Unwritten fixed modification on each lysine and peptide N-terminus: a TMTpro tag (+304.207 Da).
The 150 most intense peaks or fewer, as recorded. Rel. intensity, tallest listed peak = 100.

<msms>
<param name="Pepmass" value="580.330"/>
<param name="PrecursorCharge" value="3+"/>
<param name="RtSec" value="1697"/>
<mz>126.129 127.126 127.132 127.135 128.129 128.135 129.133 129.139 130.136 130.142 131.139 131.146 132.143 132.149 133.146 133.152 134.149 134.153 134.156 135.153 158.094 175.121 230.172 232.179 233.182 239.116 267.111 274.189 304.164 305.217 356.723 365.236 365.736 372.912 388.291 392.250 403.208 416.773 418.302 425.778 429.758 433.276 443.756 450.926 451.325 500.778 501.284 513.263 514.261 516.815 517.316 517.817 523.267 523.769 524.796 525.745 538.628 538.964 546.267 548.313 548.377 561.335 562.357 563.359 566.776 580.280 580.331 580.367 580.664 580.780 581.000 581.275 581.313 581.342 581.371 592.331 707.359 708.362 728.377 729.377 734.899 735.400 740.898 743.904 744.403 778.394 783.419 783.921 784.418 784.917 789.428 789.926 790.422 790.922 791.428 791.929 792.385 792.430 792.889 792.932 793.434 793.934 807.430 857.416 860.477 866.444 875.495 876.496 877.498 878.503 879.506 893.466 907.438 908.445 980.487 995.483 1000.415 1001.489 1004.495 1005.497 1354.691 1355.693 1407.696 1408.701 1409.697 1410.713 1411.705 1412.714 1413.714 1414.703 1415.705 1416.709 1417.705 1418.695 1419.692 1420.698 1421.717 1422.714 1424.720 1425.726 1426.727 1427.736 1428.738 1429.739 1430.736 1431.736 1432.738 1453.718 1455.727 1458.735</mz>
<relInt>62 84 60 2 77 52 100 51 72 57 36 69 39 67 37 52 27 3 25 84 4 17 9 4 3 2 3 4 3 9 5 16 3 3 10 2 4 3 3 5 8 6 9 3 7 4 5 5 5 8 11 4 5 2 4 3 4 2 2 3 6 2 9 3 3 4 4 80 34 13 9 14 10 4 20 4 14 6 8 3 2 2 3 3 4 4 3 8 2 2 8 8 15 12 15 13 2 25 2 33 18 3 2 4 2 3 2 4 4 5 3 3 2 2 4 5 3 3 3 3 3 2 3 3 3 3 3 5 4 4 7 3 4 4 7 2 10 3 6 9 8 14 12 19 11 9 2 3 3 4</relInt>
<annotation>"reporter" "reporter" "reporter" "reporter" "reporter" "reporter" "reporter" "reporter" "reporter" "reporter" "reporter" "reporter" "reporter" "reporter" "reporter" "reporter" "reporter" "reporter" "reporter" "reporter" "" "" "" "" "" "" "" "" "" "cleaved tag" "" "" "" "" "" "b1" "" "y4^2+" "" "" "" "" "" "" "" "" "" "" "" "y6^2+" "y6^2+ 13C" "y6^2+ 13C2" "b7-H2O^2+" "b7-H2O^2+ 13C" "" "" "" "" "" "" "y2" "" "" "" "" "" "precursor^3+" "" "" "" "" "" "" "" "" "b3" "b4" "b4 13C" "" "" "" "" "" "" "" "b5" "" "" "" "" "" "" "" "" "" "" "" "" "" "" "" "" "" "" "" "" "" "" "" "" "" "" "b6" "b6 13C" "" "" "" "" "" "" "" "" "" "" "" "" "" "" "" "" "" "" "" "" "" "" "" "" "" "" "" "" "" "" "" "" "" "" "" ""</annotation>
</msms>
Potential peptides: {"SAEDAERQKP": "90%"}
Modified residues: only the fixed ones | Calculated mass: 1737.9507 Da | Matched intensity: 59% | Species: Mus musculus | Order not shown by the fragments: A2-E3, R7-Q8, K9-P10

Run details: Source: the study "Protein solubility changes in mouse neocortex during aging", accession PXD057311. The sample under study is from Mus musculus. enzyme=trypsin. Acquired on Orbitrap Exploris 480 with HCD.